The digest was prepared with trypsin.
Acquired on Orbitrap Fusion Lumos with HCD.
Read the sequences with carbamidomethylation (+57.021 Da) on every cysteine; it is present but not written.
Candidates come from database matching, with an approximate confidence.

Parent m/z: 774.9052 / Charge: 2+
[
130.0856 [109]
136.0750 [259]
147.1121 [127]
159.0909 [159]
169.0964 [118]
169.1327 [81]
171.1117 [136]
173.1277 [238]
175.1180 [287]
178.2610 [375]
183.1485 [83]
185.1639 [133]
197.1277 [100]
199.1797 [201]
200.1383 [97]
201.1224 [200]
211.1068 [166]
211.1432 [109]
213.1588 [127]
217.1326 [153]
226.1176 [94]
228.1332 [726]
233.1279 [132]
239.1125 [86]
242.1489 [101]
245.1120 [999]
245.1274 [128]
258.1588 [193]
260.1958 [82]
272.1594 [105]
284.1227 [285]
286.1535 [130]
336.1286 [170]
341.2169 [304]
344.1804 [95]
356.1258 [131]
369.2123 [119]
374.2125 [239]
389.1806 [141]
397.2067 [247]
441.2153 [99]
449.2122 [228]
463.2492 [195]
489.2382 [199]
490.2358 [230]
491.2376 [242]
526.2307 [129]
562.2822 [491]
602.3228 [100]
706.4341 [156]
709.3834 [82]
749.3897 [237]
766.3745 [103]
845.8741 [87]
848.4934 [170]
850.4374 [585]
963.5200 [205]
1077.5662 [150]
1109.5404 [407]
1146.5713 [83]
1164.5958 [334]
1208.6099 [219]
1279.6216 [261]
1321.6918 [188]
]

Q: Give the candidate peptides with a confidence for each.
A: IGVDSNLTFLDAQR
Conf.: firm, 99%
Alternatives: nothing close

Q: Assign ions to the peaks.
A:
mz,ion
171.1117,b2
175.1180,y1
374.2125,y3
489.2382,y4
602.3228,y5
749.3897,y6
850.4374,y7
963.5200,y8
1077.5662,y9
1164.5958,y10
1279.6216,y11

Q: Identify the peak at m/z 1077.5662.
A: m/z 1077.5662 = y9; the last 9 residues (NLTFLDAQR), charge 1+.

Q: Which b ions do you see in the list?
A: b2.